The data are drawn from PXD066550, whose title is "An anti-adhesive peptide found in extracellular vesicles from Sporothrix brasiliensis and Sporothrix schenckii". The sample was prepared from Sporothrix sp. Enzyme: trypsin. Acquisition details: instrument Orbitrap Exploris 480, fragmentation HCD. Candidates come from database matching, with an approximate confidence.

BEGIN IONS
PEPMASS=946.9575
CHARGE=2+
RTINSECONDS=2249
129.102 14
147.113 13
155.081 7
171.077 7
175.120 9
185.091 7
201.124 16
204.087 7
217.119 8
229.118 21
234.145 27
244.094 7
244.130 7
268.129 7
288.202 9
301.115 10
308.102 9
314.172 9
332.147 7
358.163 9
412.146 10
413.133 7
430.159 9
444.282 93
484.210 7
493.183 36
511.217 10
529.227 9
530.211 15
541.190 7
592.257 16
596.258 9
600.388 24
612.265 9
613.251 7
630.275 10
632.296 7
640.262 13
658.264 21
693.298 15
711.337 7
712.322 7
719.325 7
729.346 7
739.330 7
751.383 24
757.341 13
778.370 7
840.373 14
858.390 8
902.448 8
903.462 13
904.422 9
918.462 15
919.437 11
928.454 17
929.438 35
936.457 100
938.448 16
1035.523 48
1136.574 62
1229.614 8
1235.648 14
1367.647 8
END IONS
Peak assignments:
y1: 147.113
y2: 234.145
y4: 444.282
y5: 600.388
y6: 751.383
y8: 936.457
y9: 1035.523
y10: 1136.574
y11: 1235.648
b2: 229.118
b3: 358.163
b5: 530.211
b6: 658.264
b7: 757.341
b8: 858.390
y1-H2O: 129.102
y2-NH3: 217.119
y8-H2O: 918.462
y8-NH3: 919.437
b6-H2O: 640.262
b7-H2O: 739.330
b8-H2O: 840.373
a2: 201.124
a6: 630.275
a7: 729.346
precursor-NH3 2+: 938.448
internal DQ: 244.094
internal GDQ: 301.115
internal C[+47.9847]R: 308.102
internal EGDQ: 430.159
internal GQC[+47.9847]R: 493.183
Interpretation: VEEGDQVTVGQC[+47.9847]RPLSK [90%]
Molecular formula: C76H129N23O31S; Calculated mass: 1891.8946 Da; Mass error: +3.1 ppm; Intensity explained: 69%; Protein match: 40S ribosomal protein S11-B (RPS11B, A0ABP0BQK3); Protein positions: 122-138; Neutral mass: 1891.900 Da